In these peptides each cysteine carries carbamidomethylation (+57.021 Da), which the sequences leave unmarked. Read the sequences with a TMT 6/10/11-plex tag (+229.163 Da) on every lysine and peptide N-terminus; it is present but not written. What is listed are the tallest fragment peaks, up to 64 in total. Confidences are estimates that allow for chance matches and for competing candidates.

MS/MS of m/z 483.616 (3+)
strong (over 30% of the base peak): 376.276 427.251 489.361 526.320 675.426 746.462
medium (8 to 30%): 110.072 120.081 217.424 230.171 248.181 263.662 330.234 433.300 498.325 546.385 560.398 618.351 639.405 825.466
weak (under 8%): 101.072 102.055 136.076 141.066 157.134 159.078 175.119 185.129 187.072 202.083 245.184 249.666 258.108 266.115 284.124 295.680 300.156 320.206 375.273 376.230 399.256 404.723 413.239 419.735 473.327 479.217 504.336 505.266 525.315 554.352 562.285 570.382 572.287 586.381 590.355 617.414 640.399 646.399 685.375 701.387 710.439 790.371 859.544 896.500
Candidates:
* CTANNLLGK (confidence 95%)
Mods: only the fixed ones; Matched intensity: 21%; Backbone bonds with an ion: 5 of 8; Observed mass: 1447.826 Da
Annotation:
230.171	cleaved tag
330.234	y4^2
376.276	y1
433.300	y2
546.385	y3
562.285	b3
790.371	b5

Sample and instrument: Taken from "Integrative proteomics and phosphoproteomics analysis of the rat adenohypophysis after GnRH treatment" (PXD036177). Sampled organism(s): Rattus norvegicus. The sample: material: adenohypophysis; multiplexed conditions: negative control and GnRH (gonadorelin) treated. Protease: trypsin. Instrument = Q Exactive HF; fragmentation = HCD.